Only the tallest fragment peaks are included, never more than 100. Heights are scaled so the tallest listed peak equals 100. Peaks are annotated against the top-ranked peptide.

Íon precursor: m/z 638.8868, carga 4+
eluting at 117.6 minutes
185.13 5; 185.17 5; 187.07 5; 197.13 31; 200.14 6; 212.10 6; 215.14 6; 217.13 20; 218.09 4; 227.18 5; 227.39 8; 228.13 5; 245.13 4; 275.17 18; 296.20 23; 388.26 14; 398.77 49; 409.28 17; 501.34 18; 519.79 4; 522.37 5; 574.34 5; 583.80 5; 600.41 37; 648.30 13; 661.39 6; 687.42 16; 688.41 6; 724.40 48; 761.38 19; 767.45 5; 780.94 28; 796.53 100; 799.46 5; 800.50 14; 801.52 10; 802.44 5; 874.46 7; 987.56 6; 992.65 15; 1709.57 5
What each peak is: y3+ (275.17), y4+ (388.26), y5+ (501.34), y6+ (600.41), y8+ (796.53), y8++ (398.77), y10+ (992.65), b5+ (574.34), b6+ (687.42), b7+ (800.50), b13++ (724.40), b14++ (780.94), internal LA (185.13), internal GE (187.07), internal PV (197.13), internal NL-CO (200.14), internal LL (227.18), internal NL (228.13), internal VPV (296.20), internal PVVL (409.28), internal PVVLL (522.37)
Leading candidate: FKNLALLKDFAGELPVPVVLLAGK
ID confidence: highly likely, 90%
Alternative assignments: none close
Mods: none | Monoisotopic mass: 2551.5142 Da | Matched intensity: 76% | Protein's organism: Myxococcus xanthus | Residues the ladder does not order: F1-A5, K8-E13, P15-V16, P17-V18, A22-K24

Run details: The sample was taken from Myxococcus xanthus DK 1622. Sample details: strain: DK1622 derivative. Protease used: trypsin. MS instrument: Q Exactive.